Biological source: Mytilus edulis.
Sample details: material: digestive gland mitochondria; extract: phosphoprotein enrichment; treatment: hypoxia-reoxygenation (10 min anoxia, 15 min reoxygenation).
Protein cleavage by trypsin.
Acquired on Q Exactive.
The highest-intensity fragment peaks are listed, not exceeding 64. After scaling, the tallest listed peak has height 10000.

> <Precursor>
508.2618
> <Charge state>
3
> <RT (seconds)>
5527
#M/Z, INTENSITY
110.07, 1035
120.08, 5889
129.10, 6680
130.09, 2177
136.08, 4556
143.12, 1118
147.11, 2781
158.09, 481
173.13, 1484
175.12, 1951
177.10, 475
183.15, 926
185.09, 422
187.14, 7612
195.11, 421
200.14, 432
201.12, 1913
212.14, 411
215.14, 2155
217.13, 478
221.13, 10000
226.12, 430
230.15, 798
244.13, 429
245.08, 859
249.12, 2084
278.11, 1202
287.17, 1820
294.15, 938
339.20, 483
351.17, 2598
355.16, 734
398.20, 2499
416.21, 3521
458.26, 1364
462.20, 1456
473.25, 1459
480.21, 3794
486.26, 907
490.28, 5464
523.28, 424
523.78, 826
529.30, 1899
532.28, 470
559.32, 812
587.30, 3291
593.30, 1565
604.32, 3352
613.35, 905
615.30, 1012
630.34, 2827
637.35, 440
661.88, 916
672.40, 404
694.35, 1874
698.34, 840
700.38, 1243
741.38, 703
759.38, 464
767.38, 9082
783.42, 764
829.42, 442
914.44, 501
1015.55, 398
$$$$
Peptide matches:
1. TLKDELETIEGM[+15.9949]K	99%
Molecular formula: C64H111N15O25S; Precursor error: +2.6 ppm; Intensity explained: 43%; Source protein: Heat shock protein 60 (MEDL_10529, A0A8S3QF81); Protein positions: 229-241; Protein's organism: Mytilus edulis; Order taken from the database: T1-L2, K3-D4
Annotated peaks: 129.10 is y1-H2O | 130.09 is y1-NH3 | 147.11 is y1 | 187.14 is a2 | 215.14 is b2 | 230.15 is y2-CH4SO | 287.17 is y3-CH4SO | 294.15 is y2 | 351.17 is y3 | 416.21 is y4-CH4SO | 458.26 is b4 | 462.20 is y4-H2O | 480.21 is y4 | 486.26 is internal-LKDE | 529.30 is y5-CH4SO | 587.30 is b5 | 593.30 is y5 | 630.34 is y6-CH4SO | 672.40 is a6 | 694.35 is y6 | 700.38 is b6 | 829.42 is b7